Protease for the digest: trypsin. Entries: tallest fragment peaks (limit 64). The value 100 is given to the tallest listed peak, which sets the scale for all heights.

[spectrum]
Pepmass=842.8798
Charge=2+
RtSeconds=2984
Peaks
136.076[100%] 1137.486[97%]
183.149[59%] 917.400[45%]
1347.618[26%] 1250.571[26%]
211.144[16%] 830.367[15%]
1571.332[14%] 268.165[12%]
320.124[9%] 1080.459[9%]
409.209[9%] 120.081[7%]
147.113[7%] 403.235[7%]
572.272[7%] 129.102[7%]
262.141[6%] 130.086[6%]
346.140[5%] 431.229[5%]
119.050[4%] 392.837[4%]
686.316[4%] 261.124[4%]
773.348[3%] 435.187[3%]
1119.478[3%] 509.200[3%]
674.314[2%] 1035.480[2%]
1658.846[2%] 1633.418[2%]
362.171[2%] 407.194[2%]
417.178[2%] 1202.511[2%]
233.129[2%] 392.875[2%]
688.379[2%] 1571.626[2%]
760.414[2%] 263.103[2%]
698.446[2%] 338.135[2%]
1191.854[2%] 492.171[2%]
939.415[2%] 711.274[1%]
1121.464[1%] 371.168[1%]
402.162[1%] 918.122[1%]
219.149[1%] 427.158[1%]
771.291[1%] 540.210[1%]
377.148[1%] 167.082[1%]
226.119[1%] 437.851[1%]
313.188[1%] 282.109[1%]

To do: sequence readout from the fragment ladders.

In neutral form, the 2+ precursor at m/z 842.8798 has a mass of 1683.745 Da.

The y-ion series, read from the C-terminus, with a start of 19.018 (water plus a proton):
y1 147.113: +128.095 = K
y2 262.141: +115.028 = D
y3 409.209: +147.068 = F
y4 572.272: +163.063 = Y
y5 686.316: +114.044 = N
y6 773.348: +87.032 = S
y7 830.367: +57.019 = G
y8 917.400: +87.033 = S
y9 1080.459: +163.059 = Y
y10 1137.486: +57.027 = G
y11 1250.571: +113.085 = L/I
y12 1347.618: +97.047 = P
Going from the last y ion to the whole peptide (MH+): 337.13 = a gap (residues unknown)

Stepping through the b ions from the N-terminus, beginning from a proton (1.007):
b? 338.135: +337.128 = a gap (residues unknown)
b? 435.187: +97.052 = P

These steps get as far as [gap 337.128]PLGYSGSNYFDK, leaving the gaps open. L stands for leucine or isoleucine, which have the same mass.

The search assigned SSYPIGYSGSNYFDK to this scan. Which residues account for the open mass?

337.128 = SSY (calculated 337.127)
Peptide mass: 1683.742 Da (calculated).

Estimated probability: 99%
What each peak is: immonium F 120.08 | y1-18 129.10 | y1-17 130.09 | immonium Y 136.08 | y1 147.11 | internal-PI-28 183.15 | internal-PI 211.14 | internal-YP-28 233.13 | internal-YP 261.12 | y2 262.14 | internal-FD 263.10 | internal-PIG 268.17 | b3-18 320.12 | b3 338.14 | a4 407.19 | y3 409.21 | b4-18 417.18 | internal-YPIG 431.23 | b4 435.19 | internal-NYFD 540.21 | y4 572.27 | y12^2+ 674.31 | y5 686.32 | y6 773.35 | y7 830.37 | y8 917.40 | y9 1080.46 | y10-18 1119.48 | y10 1137.49 | y11 1250.57 | y12 1347.62